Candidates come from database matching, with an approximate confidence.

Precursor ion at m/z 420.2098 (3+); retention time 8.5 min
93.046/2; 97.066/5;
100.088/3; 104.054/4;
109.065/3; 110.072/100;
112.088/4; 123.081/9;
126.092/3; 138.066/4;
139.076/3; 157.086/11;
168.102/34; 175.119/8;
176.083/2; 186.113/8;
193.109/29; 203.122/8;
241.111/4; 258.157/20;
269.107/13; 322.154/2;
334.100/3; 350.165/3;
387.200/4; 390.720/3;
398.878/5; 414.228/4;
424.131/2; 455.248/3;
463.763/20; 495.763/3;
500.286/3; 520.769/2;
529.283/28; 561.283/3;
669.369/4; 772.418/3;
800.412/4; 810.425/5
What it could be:
1) HMVGNRIEM(ox)R | strong
Mods: oxidation on M9; Chemical formula: C50H87N19O15S2; Theoretical neutral mass: 1257.6070 Da; Error: +0.4 ppm; Bonds covered: 4 of 9; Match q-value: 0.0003; Measured neutral mass: 1257.608 Da
Assigned peaks:
93.046/2 (none); 97.066/5 (none);
100.088/3 (none); 104.054/4 (Imm-M);
109.065/3 (none); 110.072/100 (Imm-H);
112.088/4 (Imm-R-NH3); 123.081/9 (none);
126.092/3 (none); 138.066/4 (none);
139.076/3 (none); 157.086/11 (none);
168.102/34 (none); 175.119/8 (y1);
176.083/2 (none); 186.113/8 (none);
193.109/29 (none); 203.122/8 (none);
241.111/4 (a2); 258.157/20 (y2-CH4SO);
269.107/13 (b2); 322.154/2 (y2);
334.100/3 (none); 350.165/3 (b3-H2O);
387.200/4 (y3-CH4SO); 390.720/3 (none);
398.878/5 (precursor-CH4SO+++); 414.228/4 (none);
424.131/2 (none); 455.248/3 (none);
463.763/20 (y8-CH4SO++); 495.763/3 (y8++);
500.286/3 (y4-CH4SO); 520.769/2 (none);
529.283/28 (y9-CH4SO++); 561.283/3 (y9++);
669.369/4 (none); 772.418/3 (none);
800.412/4 (none); 810.425/5 (none)

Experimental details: The origin of the sample is Nitrospira moscoviensis. Sample details: strain: M-1; genome: NZ_CP011801.1; material: cells; medium: NOB mineral salts medium with nitrite; setting: membrane bioreactor, steady state; extract: membrane protein fraction (DDM solubilised). The proteins had been digested by trypsin. Mass spectrometer: Q Exactive.